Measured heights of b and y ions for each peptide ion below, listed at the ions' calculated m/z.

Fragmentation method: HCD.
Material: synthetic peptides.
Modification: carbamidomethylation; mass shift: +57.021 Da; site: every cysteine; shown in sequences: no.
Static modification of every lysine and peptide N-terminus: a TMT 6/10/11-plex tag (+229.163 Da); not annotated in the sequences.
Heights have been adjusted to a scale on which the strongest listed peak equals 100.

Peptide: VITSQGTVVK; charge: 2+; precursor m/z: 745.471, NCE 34
329.2386,100% "b(1)"
376.2757,68% "y(1)"
442.3227,57% "b(2)"
475.3441,36% "y(2)"
543.3704,26% "b(3)"
574.4125,13% "y(3)"
630.4024,12% "b(4)"
675.4603,8% "y(4)"
732.4817,28% "y(5)"
758.4610,15% "b(5)"
815.4824,6% "b(6)"
860.5403,8% "y(6)"
916.5301,10% "b(7)"
947.5723,15% "y(7)"
1015.5985,11% "b(8)"
1048.6200,25% "y(8)"
1114.6670,12% "b(9)"
1161.7041,25% "y(9)"

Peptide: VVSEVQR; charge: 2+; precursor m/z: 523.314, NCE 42
175.1190,95% "y(1)"
303.1775,10% "y(2)"
329.2386,44% "b(1)"
402.2459,35% "y(3)"
428.3070,23% "b(2)"
515.3391,20% "b(3)"
618.3206,15% "y(5)"
644.3817,100% "b(4)"
717.3890,35% "y(6)"
743.4501,29% "b(5)"

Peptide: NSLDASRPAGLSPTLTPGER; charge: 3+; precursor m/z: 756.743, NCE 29
175.1190,50% "y(1)"
344.2131,10% "b(1)"
431.2452,10% "b(2)"
458.2358,20% "y(4)"
487.2668,60% "b(7)++"
659.3562,90% "b(4)"
699.8806,20% "b(12)++"
730.3933,10% "b(5)"
798.9308,20% "b(14)++"
805.4365,100% "y(16)++"
817.4253,10% "b(6)"
855.4728,20% "b(15)++"
870.4680,30% "y(8)"
905.9966,40% "b(16)++"
957.5000,30% "y(9)"
963.0080,10% "y(19)++"
1047.5551,30% "b(19)++"
1127.6055,10% "y(11)"
1295.6954,50% "y(13)"

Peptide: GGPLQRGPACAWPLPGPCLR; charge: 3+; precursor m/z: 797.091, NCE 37
175.1190,33% "y(1)"
287.1917,7% "b(1)"
288.2030,7% "y(2)"
344.2131,7% "b(2)"
350.1840,20% "y(6)++"
419.7585,20% "b(6)++"
448.2692,7% "b(7)++"
532.3141,7% "b(9)++"
545.2864,13% "y(4)"
554.3500,20% "b(4)"
602.3079,13% "y(5)"
612.3295,33% "b(10)++"
647.8480,53% "b(11)++"
699.3607,60% "y(6)"
740.8877,80% "b(12)++"
789.4141,27% "b(13)++"
845.9561,40% "b(14)++"
909.4975,100% "y(8)"
922.9932,13% "b(16)++"
1023.5298,7% "y(18)++"
1052.0405,7% "y(19)++"
1095.5768,13% "y(9)"

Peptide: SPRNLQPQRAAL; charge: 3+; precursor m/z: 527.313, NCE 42
132.1019,16% "y(1)"
203.1390,9% "y(2)"
285.6817,21% "b(3)++"
317.2022,31% "b(1)"
328.1979,8% "y(6)++"
342.7032,11% "b(4)++"
399.2452,13% "b(5)++"
430.2773,7% "y(4)"
463.2745,79% "b(6)++"
511.8009,6% "b(7)++"
558.3358,5% "y(5)"
575.8301,26% "b(8)++"
632.3677,17% "y(11)++"
655.3886,100% "y(6)"
783.4471,16% "y(7)"
896.5312,11% "y(8)"
925.5417,4% "b(6)"
1010.5742,8% "y(9)"

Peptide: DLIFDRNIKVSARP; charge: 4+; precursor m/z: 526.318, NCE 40
116.0706,40% "y(1)"
343.2088,5% "y(3)"
345.1971,62% "b(1)"
423.9366,82% "y(9)+++"
443.7872,37% "y(6)++"
458.2812,100% "b(2)"
495.2845,22% "b(6)++"
500.3293,25% "y(7)++"
511.3017,15% "y(11)+++"
525.3204,17% "b(9)+++"
529.3093,17% "y(5)"
548.9964,20% "y(12)+++"
552.3060,8% "b(7)++"
557.3507,45% "y(8)++"
558.3432,33% "b(10)+++"
571.3653,82% "b(3)"
586.6911,47% "y(13)+++"
587.3539,45% "b(11)+++"
608.8480,5% "b(8)++"
611.0329,35% "b(12)+++"
635.4012,5% "y(9)++"
718.4337,17% "b(4)"
766.4490,10% "y(11)++"
822.9910,5% "y(12)++"
833.4606,38% "b(5)"

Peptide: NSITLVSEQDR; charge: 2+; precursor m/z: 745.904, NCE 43
175.1190,100% "y(1)"
290.1459,8% "y(2)"
344.2131,33% "b(1)"
418.2045,22% "y(3)"
431.2452,44% "b(2)"
544.3292,25% "b(3)"
547.2471,5% "y(4)"
634.2791,11% "y(5)"
645.3769,54% "b(4)"
733.3475,9% "y(6)"
758.4610,27% "b(5)"
846.4316,6% "y(7)"
857.5294,10% "b(6)"
947.4792,10% "y(8)"
1060.5634,4% "y(9)"
1147.5953,8% "y(10)"

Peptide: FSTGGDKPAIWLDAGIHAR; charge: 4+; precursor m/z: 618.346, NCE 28
175.1190,3% "y(1)"
192.1111,3% "y(3)++"
246.1561,4% "y(2)"
248.6532,1% "y(4)++"
277.1639,4% "y(5)++"
312.6824,13% "y(6)++"
370.1959,8% "y(7)++"
377.2386,1% "b(1)"
383.2150,12% "y(3)"
426.7379,8% "y(8)++"
440.5788,9% "y(12)+++"
496.2990,6% "y(4)"
519.7776,9% "y(9)++"
553.3205,26% "y(5)"
559.6648,1% "y(13)+++"
565.3184,1% "b(3)"
576.3267,58% "b(7)++"
622.3398,1% "b(4)"
624.3576,24% "y(6)"
660.3716,47% "b(9)++"
716.9136,100% "b(10)++"
739.3846,57% "y(7)"
742.4088,2% "b(17)+++"
766.0878,2% "b(18)+++"
794.3882,5% "b(6)"
809.9533,43% "b(11)++"
852.4686,20% "y(8)"
866.4954,6% "b(12)++"
924.0088,12% "b(13)++"
925.0177,4% "y(15)++"
988.0381,6% "b(15)++"
1038.5480,8% "y(9)"